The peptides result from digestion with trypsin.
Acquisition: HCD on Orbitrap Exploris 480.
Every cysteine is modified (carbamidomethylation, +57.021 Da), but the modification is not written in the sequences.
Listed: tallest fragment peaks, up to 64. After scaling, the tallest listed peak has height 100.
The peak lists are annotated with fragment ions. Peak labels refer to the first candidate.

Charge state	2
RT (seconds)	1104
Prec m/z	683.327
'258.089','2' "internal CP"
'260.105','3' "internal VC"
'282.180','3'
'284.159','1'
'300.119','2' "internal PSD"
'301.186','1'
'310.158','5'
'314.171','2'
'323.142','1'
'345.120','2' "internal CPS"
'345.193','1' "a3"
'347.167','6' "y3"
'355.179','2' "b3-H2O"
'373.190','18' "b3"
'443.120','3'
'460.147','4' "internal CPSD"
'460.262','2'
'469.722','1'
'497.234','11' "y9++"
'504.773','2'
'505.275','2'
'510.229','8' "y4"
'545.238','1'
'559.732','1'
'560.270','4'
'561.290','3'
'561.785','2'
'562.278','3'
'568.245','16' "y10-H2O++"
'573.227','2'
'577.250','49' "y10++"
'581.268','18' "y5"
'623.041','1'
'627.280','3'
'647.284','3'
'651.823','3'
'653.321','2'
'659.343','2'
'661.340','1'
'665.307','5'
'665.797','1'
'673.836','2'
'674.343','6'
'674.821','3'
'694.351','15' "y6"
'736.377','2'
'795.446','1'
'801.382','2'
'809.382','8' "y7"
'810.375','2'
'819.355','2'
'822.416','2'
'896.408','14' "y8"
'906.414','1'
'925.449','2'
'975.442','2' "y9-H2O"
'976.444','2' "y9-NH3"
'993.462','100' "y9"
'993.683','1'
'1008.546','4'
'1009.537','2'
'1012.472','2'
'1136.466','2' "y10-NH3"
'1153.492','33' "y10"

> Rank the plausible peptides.
LVCPSDIAYGDR
Probability correct: 99%
Runners-up: none in contention